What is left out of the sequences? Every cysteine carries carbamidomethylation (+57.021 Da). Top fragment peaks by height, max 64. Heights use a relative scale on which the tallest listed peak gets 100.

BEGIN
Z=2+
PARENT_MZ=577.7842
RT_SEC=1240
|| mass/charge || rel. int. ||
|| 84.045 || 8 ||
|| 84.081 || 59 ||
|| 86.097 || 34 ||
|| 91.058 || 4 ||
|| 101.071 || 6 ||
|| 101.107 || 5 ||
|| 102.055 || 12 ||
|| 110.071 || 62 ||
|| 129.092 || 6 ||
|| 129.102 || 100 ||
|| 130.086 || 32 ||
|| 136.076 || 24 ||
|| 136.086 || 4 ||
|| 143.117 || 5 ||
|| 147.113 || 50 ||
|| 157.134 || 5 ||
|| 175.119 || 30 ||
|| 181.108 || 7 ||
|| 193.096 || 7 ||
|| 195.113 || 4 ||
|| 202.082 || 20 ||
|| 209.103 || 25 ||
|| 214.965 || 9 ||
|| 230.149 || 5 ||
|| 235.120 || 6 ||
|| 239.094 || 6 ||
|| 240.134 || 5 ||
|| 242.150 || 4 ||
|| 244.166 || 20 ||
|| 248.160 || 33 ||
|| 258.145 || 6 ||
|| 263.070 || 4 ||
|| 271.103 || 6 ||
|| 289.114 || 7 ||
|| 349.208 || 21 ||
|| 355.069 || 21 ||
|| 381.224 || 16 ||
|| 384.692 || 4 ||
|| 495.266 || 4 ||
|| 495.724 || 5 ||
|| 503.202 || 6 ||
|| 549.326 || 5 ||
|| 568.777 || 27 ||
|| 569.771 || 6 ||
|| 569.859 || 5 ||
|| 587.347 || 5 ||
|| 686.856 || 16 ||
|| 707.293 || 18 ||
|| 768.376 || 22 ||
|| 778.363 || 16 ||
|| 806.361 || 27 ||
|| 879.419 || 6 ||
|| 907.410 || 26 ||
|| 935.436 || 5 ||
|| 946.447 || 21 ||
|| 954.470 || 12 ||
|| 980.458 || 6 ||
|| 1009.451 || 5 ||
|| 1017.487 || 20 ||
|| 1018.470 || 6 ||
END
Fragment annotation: y1 147.113, y2 248.160, y3 349.208, b4 503.202, b6 707.293, b7 806.361, b8 907.410, y1-H2O 129.102, y1-NH3 130.086, y2-H2O 230.149, y9-H2O 980.458, b9-H2O²⁺ 495.724, a7 778.363, a8 879.419, parent-H2O²⁺ 568.777, internal-GVT-H2O 240.134, internal-GVT 258.145, E-H2O immonium 84.045, K-NH3 immonium 84.081, K immonium 101.107, E immonium 102.055
Proposed peptide: RGCEFGVTTK
Match probability: 99%
Mods: only the fixed ones
Molecular formula: C48H79N15O16S
Calculated mass: 1153.5550 Da
Mass error: -1.0 ppm
Matched intensity: 50%
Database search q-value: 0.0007
Taxon: Nasonia vitripennis
Neutral mass: 1153.554 Da

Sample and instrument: The sample was sourced from Nasonia vitripennis. Digestion: trypsin. Tandem mass spectra were obtained on Q Exactive HF.